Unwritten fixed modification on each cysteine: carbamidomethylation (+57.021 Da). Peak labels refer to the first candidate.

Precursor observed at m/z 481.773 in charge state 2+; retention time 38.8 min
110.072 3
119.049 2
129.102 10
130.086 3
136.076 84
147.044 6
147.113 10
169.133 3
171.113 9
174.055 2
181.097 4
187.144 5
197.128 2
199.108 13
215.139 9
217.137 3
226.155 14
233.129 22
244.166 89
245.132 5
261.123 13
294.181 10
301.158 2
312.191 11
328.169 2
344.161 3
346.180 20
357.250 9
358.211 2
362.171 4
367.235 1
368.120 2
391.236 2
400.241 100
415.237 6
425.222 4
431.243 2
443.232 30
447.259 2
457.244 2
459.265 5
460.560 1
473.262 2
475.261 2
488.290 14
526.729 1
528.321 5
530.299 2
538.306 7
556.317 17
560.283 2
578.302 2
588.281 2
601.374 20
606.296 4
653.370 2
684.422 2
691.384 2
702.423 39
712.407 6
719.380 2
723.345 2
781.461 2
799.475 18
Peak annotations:
| m/z | ion |
|---|---|
| 147.113 | y1 +K |
| 244.166 | y2 +P |
| 357.250 | y3 +I |
| 488.290 | y4 +M |
| 601.374 | y5 +I |
| 702.423 | y6 +T |
| 799.475 | y7 +P |
| 400.241 | y7++ |
| 261.123 | b2 +YP |
| 362.171 | b3 +T |
| 606.296 | b5 +IM |
| 719.380 | b6 +I |
| 129.102 | y1-H2O |
| 130.086 | y1-NH3 |
| 226.155 | y2-H2O |
| 781.461 | y7-H2O |
| 391.236 | y7-H2O++ |
| 344.161 | b3-H2O |
| 457.244 | b4-H2O |
| 588.281 | b5-H2O |
| 233.129 | a2 |
| 578.302 | a5 |
| 691.384 | a6 |
| 473.262 | precursor-NH3++ |
| 171.113 | internal PT-CO |
| 181.097 | internal PT-H2O |
| 187.144 | internal TI-CO |
| 197.128 | internal TI-H2O |
| 199.108 | internal PT |
| 215.139 | internal TI |
| 217.137 | internal IM-CO |
| 245.132 | internal IM |
| 294.181 | internal PTI-H2O |
| 312.191 | internal PTI |
| 328.169 | internal TIM-H2O |
| 346.180 | internal TIM |
| 443.232 | internal PTIM |
| 459.265 | internal TIMI |
| 556.317 | internal PTIMI |
| 653.370 | internal PTIMIP |
| 136.076 | imm(Y) |
Assignment: YPTIMIPK (confidence 0.99)
Modifications: none; Chemical formula: C46H75N9O11S; Bond coverage: 7 of 7

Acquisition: Conditions of this sample: run type: standard. The fragmentation method was HCD. Origin: chemical peptide synthesis.